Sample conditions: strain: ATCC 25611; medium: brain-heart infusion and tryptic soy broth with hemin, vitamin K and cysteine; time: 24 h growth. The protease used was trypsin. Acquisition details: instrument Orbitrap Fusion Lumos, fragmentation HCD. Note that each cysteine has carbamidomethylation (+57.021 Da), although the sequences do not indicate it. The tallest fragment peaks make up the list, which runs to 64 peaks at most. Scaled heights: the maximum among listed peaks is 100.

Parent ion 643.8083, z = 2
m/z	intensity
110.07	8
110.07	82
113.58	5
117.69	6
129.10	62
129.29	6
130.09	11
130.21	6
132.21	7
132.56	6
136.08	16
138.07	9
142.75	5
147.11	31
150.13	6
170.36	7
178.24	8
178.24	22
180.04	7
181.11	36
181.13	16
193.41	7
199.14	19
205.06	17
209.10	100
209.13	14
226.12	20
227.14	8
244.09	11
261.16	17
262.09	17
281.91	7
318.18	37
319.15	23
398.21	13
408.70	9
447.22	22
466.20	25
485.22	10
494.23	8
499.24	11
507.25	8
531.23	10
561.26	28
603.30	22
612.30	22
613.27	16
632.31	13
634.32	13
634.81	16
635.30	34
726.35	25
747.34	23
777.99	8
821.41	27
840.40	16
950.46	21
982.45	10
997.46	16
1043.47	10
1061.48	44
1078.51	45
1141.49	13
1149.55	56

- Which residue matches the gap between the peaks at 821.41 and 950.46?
  Delta = 129.05; match: glutamate (E) (residue mass 129.04).

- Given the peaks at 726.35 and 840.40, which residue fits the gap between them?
  The two peaks differ by 114.05; this matches asparagine (N), residue mass 114.04.

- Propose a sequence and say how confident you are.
  HAQEFLNEGNK
ID confidence: almost certain

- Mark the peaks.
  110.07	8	unknown
110.07	82	imm H
113.58	5	unknown
117.69	6	unknown
129.10	62	y1-H2O+
129.29	6	unknown
130.09	11	y1-NH3+
130.21	6	unknown
132.21	7	unknown
132.56	6	unknown
136.08	16	unknown
138.07	9	unknown
142.75	5	unknown
147.11	31	y1+
150.13	6	unknown
170.36	7	unknown
178.24	8	unknown
178.24	22	unknown
180.04	7	unknown
181.11	36	a2+
181.13	16	unknown
193.41	7	unknown
199.14	19	unknown
205.06	17	unknown
209.10	100	b2+
209.13	14	unknown
226.12	20	unknown
227.14	8	unknown
244.09	11	int NE
261.16	17	y2+
262.09	17	unknown
281.91	7	unknown
318.18	37	y3+
319.15	23	b3-H2O+
398.21	13	unknown
408.70	9	unknown
447.22	22	y4+
466.20	25	b4+
485.22	10	b8++
494.23	8	unknown
499.24	11	unknown
507.25	8	unknown
531.23	10	unknown
561.26	28	y5+
603.30	22	unknown
612.30	22	unknown
613.27	16	b5+
632.31	13	unknown
634.32	13	unknown
634.81	16	p-H2O++
635.30	34	p-NH3++
726.35	25	b6+
747.34	23	unknown
777.99	8	unknown
821.41	27	y7+
840.40	16	b7+
950.46	21	y8+
982.45	10	unknown
997.46	16	unknown
1043.47	10	unknown
1061.48	44	y9-NH3+
1078.51	45	y9+
1141.49	13	unknown
1149.55	56	y10+

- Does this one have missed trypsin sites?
  No site was missed.